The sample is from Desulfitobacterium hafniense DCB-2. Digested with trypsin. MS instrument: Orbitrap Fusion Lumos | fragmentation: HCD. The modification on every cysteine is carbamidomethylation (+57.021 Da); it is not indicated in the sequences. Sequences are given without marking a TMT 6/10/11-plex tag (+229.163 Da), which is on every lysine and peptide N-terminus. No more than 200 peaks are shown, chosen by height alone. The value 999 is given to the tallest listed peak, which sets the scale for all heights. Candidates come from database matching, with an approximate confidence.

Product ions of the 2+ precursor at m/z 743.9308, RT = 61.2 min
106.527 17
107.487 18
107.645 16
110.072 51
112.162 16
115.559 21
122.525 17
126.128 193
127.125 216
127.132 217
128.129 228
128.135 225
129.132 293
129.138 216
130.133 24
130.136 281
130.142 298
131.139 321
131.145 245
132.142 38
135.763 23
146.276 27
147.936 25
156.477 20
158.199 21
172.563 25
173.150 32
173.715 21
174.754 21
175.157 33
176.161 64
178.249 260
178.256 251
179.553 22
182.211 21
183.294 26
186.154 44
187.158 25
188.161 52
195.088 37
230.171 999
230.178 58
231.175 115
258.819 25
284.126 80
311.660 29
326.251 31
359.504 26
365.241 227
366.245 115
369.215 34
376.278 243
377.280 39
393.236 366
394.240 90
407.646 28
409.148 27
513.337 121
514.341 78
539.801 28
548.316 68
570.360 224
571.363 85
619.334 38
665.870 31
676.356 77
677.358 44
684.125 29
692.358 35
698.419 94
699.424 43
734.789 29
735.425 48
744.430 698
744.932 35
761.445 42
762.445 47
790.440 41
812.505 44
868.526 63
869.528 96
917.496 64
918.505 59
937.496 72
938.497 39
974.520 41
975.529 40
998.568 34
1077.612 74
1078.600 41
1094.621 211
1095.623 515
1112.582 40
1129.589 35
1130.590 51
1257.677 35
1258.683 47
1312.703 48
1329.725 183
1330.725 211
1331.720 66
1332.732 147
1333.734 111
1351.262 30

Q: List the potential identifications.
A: YPEGIQGHK (prob. 0.99)

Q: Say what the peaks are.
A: y1+ at 376.278; y2+ at 513.337; y3+ at 570.360; y4+ at 698.419; y6+ at 868.526; y8+ at 1094.621; b1+ at 393.236; b3+ at 619.334; b4+ at 676.356; b6+ at 917.496; b7+ at 974.520; a1+ at 365.241; PEG internal at 284.126; imm H at 110.072; cleaved tag at 230.171; reporter ion at 126.128; reporter ion at 127.125; reporter ion at 127.132; reporter ion at 128.129; reporter ion at 128.135; reporter ion at 129.132; reporter ion at 129.138; reporter ion at 130.133; reporter ion at 130.136; reporter ion at 130.142; reporter ion at 131.139; reporter ion at 131.145; reporter ion isotope at 132.142; cleaved tag isotope at 231.175; a1+ isotope at 366.245; y1+ isotope at 377.280; b1+ isotope at 394.240; y2+ isotope at 514.341; y3+ isotope at 571.363; b4+ isotope at 677.358; y4+ isotope at 699.424; b6+ isotope at 918.505; b7+ isotope at 975.529

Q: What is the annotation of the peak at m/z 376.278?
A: Ion y1+ is the peak at m/z 376.278: the last residue (K), charge 1+.

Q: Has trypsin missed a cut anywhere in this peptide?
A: There are none.

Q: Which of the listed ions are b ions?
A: b1, b3, b4, b6 and b7.

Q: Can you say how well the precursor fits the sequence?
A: Taking 743.9246 as the calculated m/z, the error equals +8.4 ppm.